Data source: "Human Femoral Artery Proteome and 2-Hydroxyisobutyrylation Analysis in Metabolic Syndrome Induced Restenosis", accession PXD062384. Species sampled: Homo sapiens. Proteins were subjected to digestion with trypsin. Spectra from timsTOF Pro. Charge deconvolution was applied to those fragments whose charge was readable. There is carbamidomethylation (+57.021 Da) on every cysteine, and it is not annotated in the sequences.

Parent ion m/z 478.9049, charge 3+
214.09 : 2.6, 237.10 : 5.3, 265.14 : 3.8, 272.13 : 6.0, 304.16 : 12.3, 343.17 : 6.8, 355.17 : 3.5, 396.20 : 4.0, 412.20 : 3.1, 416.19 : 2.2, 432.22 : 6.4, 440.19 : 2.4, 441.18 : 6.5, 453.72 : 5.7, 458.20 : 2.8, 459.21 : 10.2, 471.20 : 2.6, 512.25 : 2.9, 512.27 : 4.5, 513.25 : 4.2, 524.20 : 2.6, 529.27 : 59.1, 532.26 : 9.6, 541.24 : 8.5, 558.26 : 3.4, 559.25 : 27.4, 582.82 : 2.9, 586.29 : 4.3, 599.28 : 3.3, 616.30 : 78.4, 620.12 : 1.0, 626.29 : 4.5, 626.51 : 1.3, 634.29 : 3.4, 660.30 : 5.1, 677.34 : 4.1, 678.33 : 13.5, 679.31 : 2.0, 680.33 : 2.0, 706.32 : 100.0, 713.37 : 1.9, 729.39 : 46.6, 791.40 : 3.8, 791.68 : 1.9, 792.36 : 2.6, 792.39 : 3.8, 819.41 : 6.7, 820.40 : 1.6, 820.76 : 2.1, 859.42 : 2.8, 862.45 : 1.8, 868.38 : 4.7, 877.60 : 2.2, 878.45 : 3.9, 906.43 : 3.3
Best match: GEKGEPGPPGPAGER - fairly confident, 90%
PTMs: none
Elemental formula: C60H95N19O22
Monoisotopic mass: 1433.6899 Da
Mass error: +2.1 ppm
Explained intensity: 39%
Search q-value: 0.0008
Protein match: Collectin-12 (COLEC12, Q5KU26)
Species: Homo sapiens
Neutral mass: 1433.693 Da
Peak annotations:
y5^2 265.14
y2 304.16
y3-H2O 343.17
y4 432.22
b10^2 453.72
y5-NH3 512.25
y5 529.27
y11^2 532.26
y6 586.29
y13-NH3^2 616.30
y14-H2O^2 680.33
y9-H2O 819.41
y9-NH3 820.40
b10 906.43